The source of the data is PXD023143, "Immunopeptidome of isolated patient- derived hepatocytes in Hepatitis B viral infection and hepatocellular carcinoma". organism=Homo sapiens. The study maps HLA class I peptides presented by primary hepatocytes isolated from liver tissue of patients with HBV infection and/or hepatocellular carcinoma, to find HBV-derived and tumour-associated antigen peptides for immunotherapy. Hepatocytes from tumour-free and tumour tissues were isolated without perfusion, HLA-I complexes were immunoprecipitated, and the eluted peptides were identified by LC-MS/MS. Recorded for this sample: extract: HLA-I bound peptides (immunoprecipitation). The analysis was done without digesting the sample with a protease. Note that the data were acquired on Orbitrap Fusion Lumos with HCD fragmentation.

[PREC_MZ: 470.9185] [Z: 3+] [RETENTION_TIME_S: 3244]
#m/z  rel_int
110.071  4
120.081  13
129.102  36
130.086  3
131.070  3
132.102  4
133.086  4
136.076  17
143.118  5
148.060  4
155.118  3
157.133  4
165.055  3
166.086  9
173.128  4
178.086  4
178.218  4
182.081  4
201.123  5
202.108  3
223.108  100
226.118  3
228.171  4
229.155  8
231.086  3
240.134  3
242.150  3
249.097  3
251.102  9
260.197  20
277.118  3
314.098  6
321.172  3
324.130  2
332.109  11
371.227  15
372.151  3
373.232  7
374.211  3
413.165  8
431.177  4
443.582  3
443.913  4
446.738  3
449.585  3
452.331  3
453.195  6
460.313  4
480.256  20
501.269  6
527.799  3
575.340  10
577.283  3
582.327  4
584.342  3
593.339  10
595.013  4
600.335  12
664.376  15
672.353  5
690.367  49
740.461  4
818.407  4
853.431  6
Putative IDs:
- KSVGEVM(ox)AIGRTF, probability 0.99
Mass error: -0.0 ppm | Matched intensity: 19% | Backbone bonds with an ion: 6 of 12 | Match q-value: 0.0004 | Residues whose order the peaks leave open: K1-E5, G10-T12
Annotation:
mz,ion
120.08,imm(F)
166.09,y1
446.74,y8-H2O 2+
449.59,prec-CH4SO 3+
480.26,y4
501.27,b5
582.33,b6-H2O
593.34,y5
600.34,b6
664.38,y6
818.41,b8